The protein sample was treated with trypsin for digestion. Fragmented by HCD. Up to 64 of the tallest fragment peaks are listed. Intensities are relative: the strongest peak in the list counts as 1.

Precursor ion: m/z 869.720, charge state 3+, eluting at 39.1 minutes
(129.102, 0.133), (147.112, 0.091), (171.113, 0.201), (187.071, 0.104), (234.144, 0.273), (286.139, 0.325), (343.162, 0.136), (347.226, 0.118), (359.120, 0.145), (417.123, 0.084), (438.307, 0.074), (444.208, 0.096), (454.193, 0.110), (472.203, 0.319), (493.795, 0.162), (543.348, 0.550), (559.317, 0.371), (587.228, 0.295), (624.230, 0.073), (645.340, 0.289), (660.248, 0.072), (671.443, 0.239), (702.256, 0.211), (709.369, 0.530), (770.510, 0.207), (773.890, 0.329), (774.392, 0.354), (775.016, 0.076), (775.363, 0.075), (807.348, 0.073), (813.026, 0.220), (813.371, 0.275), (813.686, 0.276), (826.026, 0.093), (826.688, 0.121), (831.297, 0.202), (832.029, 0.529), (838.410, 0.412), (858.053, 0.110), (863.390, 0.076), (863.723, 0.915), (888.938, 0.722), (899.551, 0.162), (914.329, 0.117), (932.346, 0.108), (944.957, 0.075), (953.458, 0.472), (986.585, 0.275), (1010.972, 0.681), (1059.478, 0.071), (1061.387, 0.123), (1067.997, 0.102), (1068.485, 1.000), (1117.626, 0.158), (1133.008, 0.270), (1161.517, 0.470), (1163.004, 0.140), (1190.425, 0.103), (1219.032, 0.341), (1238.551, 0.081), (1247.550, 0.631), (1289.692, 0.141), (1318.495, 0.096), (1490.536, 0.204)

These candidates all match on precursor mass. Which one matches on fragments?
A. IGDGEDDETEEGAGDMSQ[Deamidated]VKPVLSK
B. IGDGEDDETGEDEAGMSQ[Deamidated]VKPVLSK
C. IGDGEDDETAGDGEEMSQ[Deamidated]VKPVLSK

A
b and y ions matched in the spectrum: 35 for A, 29 for B and 30 for C.

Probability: 0.99
Matched peaks: 147.112 = y1; 234.144 = y2; 347.226 = y3; 543.348 = y5; 671.443 = y6; 770.510 = y7; 899.551 = y8; 986.585 = y9; 493.795 = y9++; 1117.626 = y10; 559.317 = y10++; 645.340 = y12++; 709.369 = y14++; 773.890 = y15++; 838.410 = y16++; 888.938 = y17++; 953.458 = y18++; 1010.972 = y19++; 1068.485 = y20++; 1133.008 = y21++; 1161.517 = y22++; 1219.032 = y23++; 813.026 = y23+++; 1247.550 = y24++; 832.029 = y24+++; 171.113 = b2; 286.139 = b3; 343.162 = b4; 472.203 = b5; 587.228 = b6; 702.256 = b7; 831.297 = b8; 932.346 = b9; 1061.387 = b10; 1190.425 = b11; 1318.495 = b13; 1490.536 = b15; 129.102 = y1-H2O; 1059.478 = y20-H2O++; 454.193 = b5-H2O; 914.329 = b9-H2O; 444.208 = a5; 863.723 = p-H2O+++; 187.071 = int. GE; 359.120 = int. GDGE; 417.123 = int. DGED; 438.307 = int. KPVL; 774.392 = y15++ 13C